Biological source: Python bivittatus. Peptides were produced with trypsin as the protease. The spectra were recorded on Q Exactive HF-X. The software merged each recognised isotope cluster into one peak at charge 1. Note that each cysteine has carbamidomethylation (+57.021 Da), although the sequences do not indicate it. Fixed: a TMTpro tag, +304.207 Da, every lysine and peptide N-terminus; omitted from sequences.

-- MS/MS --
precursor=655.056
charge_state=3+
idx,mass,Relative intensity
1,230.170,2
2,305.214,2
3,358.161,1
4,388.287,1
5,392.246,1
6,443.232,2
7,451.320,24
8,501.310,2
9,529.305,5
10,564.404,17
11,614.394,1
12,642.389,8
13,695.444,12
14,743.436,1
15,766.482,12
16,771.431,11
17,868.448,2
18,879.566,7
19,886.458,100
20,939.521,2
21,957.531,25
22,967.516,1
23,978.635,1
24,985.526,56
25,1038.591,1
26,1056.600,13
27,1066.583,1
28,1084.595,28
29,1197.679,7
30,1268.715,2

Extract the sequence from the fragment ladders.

Converting the precursor at m/z 655.056 (3+) to neutral mass gives 1962.146 Da.

The y series is read from the C-terminus and starts from water plus a proton (19.018):
y1 451.320: +432.302 = K(+304.21)
y2 564.404: +113.084 = L/I
y3 695.444: +131.040 = M
y4 766.482: +71.038 = A
y5 879.566: +113.084 = L/I
y6 978.635: +99.069 = V
Spacing between the final y ion and MH+: 984.52 = unidentified residues

Here is the b series, read from the N-terminus and starting from a proton (1.007):
b1 392.246: +391.239 = S with the terminal +304.21
b2 529.305: +137.059 = H
b3 642.389: +113.084 = L/I
b4 771.431: +129.042 = E
b5 886.458: +115.027 = D
b6 985.526: +99.068 = V
b7 1084.595: +99.069 = V
b8 1197.679: +113.084 = L/I
b9 1268.715: +71.036 = A
Going from the last b ion to the whole peptide (MH+ minus water): 676.43 = unidentified residues

The matched peptide reads SHLEDVVLAMLK and has a calculated mass of 1962.147 Da. These steps cannot tell L from I.

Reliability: confident, 99%
Interpreted peaks: 305.214: intact tag; 358.161: int LED; 392.246: b1; 451.320: y1; 501.310: a2; 529.305: b2; 564.404: y2; 614.394: a3; 642.389: b3; 695.444: y3; 743.436: a4; 766.482: y4; 771.431: b4; 868.448: b5-H2O; 879.566: y5; 886.458: b5; 957.531: a6; 967.516: b6-H2O; 978.635: y6; 985.526: b6; 1056.600: a7; 1066.583: b7-H2O; 1084.595: b7; 1197.679: b8; 1268.715: b9